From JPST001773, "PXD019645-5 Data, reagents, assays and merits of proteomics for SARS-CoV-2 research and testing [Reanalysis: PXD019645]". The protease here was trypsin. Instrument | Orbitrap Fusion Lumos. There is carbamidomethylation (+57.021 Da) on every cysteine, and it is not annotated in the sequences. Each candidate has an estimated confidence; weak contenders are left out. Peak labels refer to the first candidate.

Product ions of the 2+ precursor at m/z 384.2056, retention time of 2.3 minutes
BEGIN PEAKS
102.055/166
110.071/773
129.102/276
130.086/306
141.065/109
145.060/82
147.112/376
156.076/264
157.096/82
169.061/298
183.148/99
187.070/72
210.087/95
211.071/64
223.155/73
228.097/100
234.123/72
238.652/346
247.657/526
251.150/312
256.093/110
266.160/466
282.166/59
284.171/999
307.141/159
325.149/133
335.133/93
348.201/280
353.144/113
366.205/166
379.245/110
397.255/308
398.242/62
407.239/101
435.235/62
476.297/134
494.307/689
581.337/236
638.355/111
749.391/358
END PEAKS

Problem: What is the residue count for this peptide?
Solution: Residue count: 7.

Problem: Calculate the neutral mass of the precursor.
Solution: 766.397 Da, i.e. (m/z − 1.00728) × 2.

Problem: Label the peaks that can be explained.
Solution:
147.112 → y1
284.171 → y2
397.255 → y3
494.307 → y4
247.657 → y4++
581.337 → y5
638.355 → y6
187.070 → b2
129.102 → y1-H2O
130.086 → y1-NH3
266.160 → y2-H2O
379.245 → y3-H2O
476.297 → y4-H2O
282.166 → y5-H2O++
169.061 → b2-H2O
256.093 → b3-H2O
353.144 → b4-H2O
102.055 → a1
145.060 → internal GS
223.155 → internal LH-CO
251.150 → internal LH
348.201 → internal PLH
435.235 → internal SPLH
110.071 → imm. H

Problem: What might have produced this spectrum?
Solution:
1) EGSPLHK (almost certain)